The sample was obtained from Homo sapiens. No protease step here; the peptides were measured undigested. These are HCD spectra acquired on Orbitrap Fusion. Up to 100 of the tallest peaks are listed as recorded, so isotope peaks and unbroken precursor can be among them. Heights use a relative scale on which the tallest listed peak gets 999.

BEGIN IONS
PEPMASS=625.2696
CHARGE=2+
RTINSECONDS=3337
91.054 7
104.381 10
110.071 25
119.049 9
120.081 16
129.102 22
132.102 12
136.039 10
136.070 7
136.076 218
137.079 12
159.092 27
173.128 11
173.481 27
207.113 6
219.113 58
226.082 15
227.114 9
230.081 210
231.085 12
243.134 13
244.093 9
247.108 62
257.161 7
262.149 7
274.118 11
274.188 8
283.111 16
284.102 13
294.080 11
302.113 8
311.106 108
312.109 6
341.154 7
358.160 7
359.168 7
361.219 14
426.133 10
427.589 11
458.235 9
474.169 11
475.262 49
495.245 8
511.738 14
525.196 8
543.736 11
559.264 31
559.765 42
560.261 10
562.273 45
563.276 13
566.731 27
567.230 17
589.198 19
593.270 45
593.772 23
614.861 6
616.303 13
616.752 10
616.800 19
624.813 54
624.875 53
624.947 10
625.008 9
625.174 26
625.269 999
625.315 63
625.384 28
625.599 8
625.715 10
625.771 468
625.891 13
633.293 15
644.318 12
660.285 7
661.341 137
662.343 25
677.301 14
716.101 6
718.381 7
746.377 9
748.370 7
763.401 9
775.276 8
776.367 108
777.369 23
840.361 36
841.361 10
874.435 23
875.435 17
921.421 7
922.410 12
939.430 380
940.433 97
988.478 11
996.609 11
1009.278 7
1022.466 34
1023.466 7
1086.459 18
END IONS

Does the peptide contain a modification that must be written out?
Yes, it has oxidation on M2.

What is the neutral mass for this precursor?
The m/z less the proton mass (1.00728), all multiplied by 2, is 1248.525 Da.

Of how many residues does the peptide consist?
9 residues.

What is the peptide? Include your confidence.
1) YM[Oxidation]YDWNSRV (prob. 99%)

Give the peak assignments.
y2 = 274.188; y3 = 361.219; y4 = 475.262; y5 = 661.341; y6 = 776.367; y7 = 939.430; y8 = 1086.459; y8^2 = 543.736; b2 = 311.106; b3 = 474.169; b4 = 589.198; b5 = 775.276; b8^2 = 566.731; y2-NH3 = 257.161; y4-NH3 = 458.235; y5-NH3 = 644.318; y7-H2O = 921.421; y7-NH3 = 922.410; y8-CH4SO = 1022.466; y8-CH4SO^2 = 511.738; b2-CH4SO = 247.108; b4-CH4SO = 525.196; a2 = 283.111; parent-CH4SO^2 = 593.270; parent-NH3^2 = 616.752; parent^2 = 625.269; int DW-CO = 274.118; int DW = 302.113; int M[Oxidation]YD = 426.133; Imm-Y = 136.076; Imm-W = 159.092; Imm-Y M+1 = 137.079; b2 M+1 = 312.109; b8^2 M+1 = 567.230; parent-CH4SO^2 M+1 = 593.772; y5 M+1 = 662.343; y6 M+1 = 777.369; y7 M+1 = 940.433; y8-CH4SO M+1 = 1023.466
Probably mixed in: KM[Oxidation]IEDLQNEL (2+, m/z 624.81): y1 = 132.102; b5 = 633.293; b6 = 746.377; b7 = 874.435; b8 = 988.478